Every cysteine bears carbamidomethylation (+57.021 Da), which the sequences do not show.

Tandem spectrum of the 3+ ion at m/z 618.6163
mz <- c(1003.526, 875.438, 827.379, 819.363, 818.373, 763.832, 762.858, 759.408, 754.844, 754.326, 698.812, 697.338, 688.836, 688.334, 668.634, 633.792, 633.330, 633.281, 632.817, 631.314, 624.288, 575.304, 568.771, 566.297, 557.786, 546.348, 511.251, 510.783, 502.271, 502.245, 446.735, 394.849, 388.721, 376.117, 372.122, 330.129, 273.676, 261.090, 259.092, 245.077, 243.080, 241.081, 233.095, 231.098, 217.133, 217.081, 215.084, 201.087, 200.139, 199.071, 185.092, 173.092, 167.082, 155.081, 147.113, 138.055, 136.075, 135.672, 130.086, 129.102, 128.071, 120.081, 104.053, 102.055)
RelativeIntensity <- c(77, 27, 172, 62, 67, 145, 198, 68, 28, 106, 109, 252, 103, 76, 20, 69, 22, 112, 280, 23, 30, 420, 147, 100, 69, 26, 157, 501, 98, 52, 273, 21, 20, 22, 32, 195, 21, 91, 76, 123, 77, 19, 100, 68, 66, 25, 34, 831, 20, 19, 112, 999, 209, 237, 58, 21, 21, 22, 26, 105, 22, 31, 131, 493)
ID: AEEMEDEPFTERSRK
Estimated confidence: 0.99
Calculated monoisotopic mass: 1852.8261 Da
Error: +0.5 ppm
Bonds covered: 9 of 14
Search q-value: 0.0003
From protein: Thyroid hormone receptor-associated protein 3 (Thrap3, Q569Z6)
Position in protein: 482-496
Species: Mus musculus
Precursor neutral mass: 1852.827 Da
Fragment annotation:
102.055  Imm-E
104.053  Imm-M
120.081  Imm-F
129.102  y1-H2O
130.086  y1-NH3
147.113  y1
173.092  a2
201.087  b2
217.081  internal-ED-CO
231.098  internal-TE
233.095  internal-EM-CO
241.081  internal-EE-H2O
243.080  internal-EM-H2O
245.077  internal-ED
259.092  internal-EE
261.090  internal-EM
273.676  y4²⁺
330.129  b3
376.117  internal-MED
388.721  y6²⁺
502.271  y8-NH3²⁺
510.783  y8²⁺
546.348  y4
566.297  y9-H2O²⁺
575.304  y9²⁺
632.817  y10²⁺
688.334  y11-H2O²⁺
688.836  y11-H2O²⁺+i
697.338  y11²⁺
759.408  y6-NH3
762.858  y12²⁺
818.373  y13-H2O²⁺
827.379  y13²⁺
1003.526  y8-NH3

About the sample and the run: The sample comes from Mus musculus. Experimental condition: fraction: SAX fraction pH 3. The protease here was trypsin. Fragmentation mode: HCD.